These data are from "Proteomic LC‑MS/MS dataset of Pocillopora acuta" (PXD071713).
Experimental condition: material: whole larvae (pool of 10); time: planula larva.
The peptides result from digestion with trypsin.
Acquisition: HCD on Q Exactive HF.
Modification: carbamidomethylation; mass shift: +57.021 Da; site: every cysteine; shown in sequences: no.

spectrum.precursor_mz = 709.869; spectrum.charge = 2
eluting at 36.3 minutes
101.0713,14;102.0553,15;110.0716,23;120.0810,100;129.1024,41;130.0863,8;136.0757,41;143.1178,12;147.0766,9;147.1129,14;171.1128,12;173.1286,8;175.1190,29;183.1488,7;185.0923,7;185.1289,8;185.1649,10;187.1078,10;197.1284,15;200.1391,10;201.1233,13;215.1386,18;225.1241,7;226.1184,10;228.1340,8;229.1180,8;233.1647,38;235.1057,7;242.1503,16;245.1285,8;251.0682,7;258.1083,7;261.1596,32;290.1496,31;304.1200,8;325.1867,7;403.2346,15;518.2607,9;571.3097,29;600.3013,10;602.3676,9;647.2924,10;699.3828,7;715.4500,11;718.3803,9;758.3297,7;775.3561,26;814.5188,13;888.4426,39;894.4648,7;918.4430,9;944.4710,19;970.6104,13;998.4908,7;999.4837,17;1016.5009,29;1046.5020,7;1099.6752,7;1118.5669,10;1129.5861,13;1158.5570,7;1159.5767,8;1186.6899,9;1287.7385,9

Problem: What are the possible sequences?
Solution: AAFLQLQEDLDR [very strong]

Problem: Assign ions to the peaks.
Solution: imm Q 101.0713, imm E 102.0553, imm F 120.0810, y(1) 175.1190, b(3) 290.1496, b(4) 403.2346, y(4) 518.2607, y(5) 647.2924, y(6)-NH3 758.3297, y(6) 775.3561, y(7) 888.4426, b(9)-H2O 998.4908, b(9)-NH3 999.4837, b(9) 1016.5009, b(10) 1129.5861